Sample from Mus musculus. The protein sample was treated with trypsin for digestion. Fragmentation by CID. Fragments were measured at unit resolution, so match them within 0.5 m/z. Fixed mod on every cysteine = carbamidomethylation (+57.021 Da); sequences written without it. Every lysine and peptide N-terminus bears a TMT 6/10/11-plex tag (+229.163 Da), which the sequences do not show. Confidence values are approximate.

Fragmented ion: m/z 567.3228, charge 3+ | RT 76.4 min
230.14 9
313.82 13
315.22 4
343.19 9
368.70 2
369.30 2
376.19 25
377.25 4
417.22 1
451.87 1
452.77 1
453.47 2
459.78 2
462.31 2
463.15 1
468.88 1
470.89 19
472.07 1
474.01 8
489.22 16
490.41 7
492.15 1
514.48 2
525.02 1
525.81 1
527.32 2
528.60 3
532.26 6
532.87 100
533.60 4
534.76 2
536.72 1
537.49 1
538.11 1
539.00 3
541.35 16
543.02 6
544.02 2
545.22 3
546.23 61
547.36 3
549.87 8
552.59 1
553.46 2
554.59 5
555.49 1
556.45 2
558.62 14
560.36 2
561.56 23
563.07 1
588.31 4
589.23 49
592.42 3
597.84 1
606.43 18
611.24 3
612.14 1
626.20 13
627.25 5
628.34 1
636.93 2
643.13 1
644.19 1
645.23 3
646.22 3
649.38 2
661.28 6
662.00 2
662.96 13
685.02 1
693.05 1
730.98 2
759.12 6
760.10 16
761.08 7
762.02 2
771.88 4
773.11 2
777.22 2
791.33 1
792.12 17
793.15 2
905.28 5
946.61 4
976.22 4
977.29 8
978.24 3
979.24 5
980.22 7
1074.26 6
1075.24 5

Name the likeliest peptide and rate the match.
SQLSDWQHLK - near certain

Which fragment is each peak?
y3++ at 313.82, y1 at 376.19, y1 isotope at 377.25, y5++ at 470.89, y2 at 489.22, y2 isotope at 490.41, p-H2O+++ at 561.56, b8++ at 606.43, y3 at 626.20, b4 at 645.23, b9++ at 662.96, b5 at 760.10, b5 isotope at 761.08